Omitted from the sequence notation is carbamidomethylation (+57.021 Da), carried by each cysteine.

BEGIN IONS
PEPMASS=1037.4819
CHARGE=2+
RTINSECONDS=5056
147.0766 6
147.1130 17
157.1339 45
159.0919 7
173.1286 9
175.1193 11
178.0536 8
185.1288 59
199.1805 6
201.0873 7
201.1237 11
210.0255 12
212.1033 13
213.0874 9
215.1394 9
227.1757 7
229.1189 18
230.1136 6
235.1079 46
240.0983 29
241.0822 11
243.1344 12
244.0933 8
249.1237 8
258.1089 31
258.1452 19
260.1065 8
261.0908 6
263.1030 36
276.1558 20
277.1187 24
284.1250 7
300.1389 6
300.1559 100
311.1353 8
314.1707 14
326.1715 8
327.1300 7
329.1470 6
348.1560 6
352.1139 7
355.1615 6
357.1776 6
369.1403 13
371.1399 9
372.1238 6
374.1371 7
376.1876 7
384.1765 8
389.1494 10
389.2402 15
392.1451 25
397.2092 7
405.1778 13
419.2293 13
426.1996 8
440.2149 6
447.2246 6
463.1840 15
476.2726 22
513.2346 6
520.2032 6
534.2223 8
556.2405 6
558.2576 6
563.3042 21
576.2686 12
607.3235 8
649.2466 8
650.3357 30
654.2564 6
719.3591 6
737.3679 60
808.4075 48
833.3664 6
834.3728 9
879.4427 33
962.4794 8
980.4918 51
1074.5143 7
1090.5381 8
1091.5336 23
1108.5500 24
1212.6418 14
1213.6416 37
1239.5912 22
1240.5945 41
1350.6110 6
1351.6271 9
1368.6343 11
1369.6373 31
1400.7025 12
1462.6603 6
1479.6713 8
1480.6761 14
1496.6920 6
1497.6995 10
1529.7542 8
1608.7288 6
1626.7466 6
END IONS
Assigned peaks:
- y1+, 147.1130
- a2+, 157.1339
- b2+, 185.1288
- AAS-H2O internal, 212.1033
- AAS internal, 230.1136
- y2-H2O+, 258.1452
- y2+, 276.1558
- b3+, 300.1559
- DFE-H2O internal, 374.1371
- LDF internal, 376.1876
- y3+, 389.2402
- DFE internal, 392.1451
- FEQ internal, 405.1778
- a4+, 419.2293
- b4+, 447.2246
- y4+, 476.2726
- DFEQ internal, 520.2032
- FEQE internal, 534.2223
- b5-H2O+, 558.2576
- y5+, 563.3042
- b5+, 576.2686
- y6+, 650.3357
- y7-H2O+, 719.3591
- y7+, 737.3679
- y8+, 808.4075
- b7+, 833.3664
- y9+, 879.4427
- y10-H2O+, 962.4794
- y10+, 980.4918
Rank 1: ALDFEQEM[Oxidation]NTAASSSSLEK - 90%
Theoretical neutral mass: 2072.9208 Da | Error: +13.7 ppm | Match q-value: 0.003 | Neutral mass: 2072.949 Da | Peptide ends: one end was not made by the enzyme

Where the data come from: Conditions of this sample: organism: Montipora capitata; material: coral tissue and skeletal matrix. The proteins had been digested by trypsin. Instrument used: Q Exactive. Fragmentation used: HCD.